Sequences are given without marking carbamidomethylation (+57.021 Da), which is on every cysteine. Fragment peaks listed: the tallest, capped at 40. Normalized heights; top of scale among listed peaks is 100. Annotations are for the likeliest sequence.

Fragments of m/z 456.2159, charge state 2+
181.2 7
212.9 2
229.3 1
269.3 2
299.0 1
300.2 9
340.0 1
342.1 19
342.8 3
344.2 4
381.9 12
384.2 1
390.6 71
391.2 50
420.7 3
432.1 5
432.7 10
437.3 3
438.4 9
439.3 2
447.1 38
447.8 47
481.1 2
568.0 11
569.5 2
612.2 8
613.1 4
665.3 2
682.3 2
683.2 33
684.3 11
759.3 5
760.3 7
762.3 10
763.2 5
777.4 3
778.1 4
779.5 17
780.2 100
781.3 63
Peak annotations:
300.2 y2+
437.3 y3+
683.2 y5+
342.1 y5++
780.2 y6+
390.6 y6++
344.2 b3+
612.2 b5+
759.3 b6+
665.3 y5-H2O+
762.3 y6-H2O+
381.9 y6-H2O++
447.1 precursor-H2O++
613.1 b5+ M+1
684.3 y5+ M+1
781.3 y6+ M+1
Top candidate: MPDMHFK[Label:13C(6)]
Estimated confidence: 99%
Alternatives: none found
Theoretical neutral mass: 910.4137 Da
Error: +3.9 ppm
Intensity explained: 67%
Bond coverage: 6 of 6
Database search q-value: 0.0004
From protein: AHNAK nucleoprotein (Ahnak, E9Q616)
Precursor neutral mass: 910.417 Da

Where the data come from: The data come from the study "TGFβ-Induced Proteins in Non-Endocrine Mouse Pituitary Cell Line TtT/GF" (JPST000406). Sample origin: Mus musculus. enzyme=trypsin. The instrument used was LTQ Orbitrap. Fragment masses are of low resolution, good to about 0.5 m/z.